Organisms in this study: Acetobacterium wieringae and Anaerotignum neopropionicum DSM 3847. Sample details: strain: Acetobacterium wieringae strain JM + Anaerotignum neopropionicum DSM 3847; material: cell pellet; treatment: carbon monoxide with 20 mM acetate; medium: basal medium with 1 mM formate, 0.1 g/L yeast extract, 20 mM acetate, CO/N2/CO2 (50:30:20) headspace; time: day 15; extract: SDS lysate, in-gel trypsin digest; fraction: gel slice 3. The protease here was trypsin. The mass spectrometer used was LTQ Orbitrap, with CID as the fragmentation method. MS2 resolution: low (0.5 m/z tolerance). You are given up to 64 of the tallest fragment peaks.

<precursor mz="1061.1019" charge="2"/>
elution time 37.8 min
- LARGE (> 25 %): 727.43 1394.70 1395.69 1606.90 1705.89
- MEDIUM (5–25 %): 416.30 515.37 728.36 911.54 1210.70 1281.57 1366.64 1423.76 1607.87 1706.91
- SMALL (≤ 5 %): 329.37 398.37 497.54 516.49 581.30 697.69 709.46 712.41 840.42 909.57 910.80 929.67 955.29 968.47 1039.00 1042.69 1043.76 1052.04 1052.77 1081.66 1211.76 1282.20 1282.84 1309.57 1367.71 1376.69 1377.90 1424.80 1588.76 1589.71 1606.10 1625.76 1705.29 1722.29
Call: VLAVLSDNRLEAIPDVPTAK 99%
Mods: none
Elemental formula: C94H161N25O30
Error: +2.4 ppm
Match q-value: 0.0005
Protein: Tripartite tricarboxylate transporter family receptor (CLNEO_14210, A0A136WG81)
Protein's organism: Anaerotignum neopropionicum
Fragment assignments:
mz,ion
398.37,y4-18
416.30,y4
515.37,y5
516.49,y5 13C
712.41,y13(2+)
727.43,y7
728.36,y7 13C
840.42,y8
911.54,y9
1081.66,b10
1210.70,b11
1211.76,b11 13C
1281.57,b12
1394.70,b13
1395.69,b13 13C
1423.76,y13
1424.80,y13 13C
1606.90,b15
1705.89,b16
1706.91,b16 13C